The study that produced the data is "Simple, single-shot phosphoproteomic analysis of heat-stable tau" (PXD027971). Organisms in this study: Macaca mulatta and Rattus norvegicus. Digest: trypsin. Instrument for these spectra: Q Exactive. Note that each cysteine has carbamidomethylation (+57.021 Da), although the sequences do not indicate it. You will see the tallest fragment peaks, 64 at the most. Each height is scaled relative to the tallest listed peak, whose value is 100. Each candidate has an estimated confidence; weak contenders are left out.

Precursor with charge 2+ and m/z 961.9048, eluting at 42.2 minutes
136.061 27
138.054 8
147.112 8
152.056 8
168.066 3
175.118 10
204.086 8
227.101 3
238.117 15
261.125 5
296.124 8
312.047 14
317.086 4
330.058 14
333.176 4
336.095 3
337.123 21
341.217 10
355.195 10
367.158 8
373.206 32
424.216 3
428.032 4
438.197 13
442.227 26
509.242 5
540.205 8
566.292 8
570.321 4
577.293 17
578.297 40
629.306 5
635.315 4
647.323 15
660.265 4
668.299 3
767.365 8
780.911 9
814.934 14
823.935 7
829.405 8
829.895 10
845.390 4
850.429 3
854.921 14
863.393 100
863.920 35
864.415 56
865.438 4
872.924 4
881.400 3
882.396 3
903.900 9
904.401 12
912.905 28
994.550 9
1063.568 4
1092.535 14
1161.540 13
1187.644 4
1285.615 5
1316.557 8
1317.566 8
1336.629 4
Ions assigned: 147.112: y1, 373.206: y3, 540.205: y4, 668.299: y5, 767.365: y6, 1092.535: y9, 336.095: b3, 355.195: y3-H2O, 442.227: y4-H3PO4, 570.321: y5-H3PO4, 994.550: y9-H3PO4, 1161.540: y10-H3PO4, 829.405: y15-H3PO4²⁺, 238.117: b3-H3PO4, 367.158: b4-H3PO4, 438.197: b5-H3PO4, 566.292: b6-H3PO4, 1285.615: b12-H3PO4, 912.905: precursor-H3PO4²⁺
Peptide candidates:
- S[+79.9663]PAEAKS[+79.9663]PVEVKS[+79.9663]PEK: 99%
PTMs: phosphorylation on S1, phosphorylation on S7 and phosphorylation on S13 | Elemental formula: C73H126N19O35P3 | Precursor error: +3.8 ppm | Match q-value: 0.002 | Protein: Neurofilament heavy polypeptide (Nefh, P16884) | Location: 750-765 | Protein's organism: Rattus norvegicus | Stretches of unproven order: S1-A3, E4-S7, P8-E10, P14-E15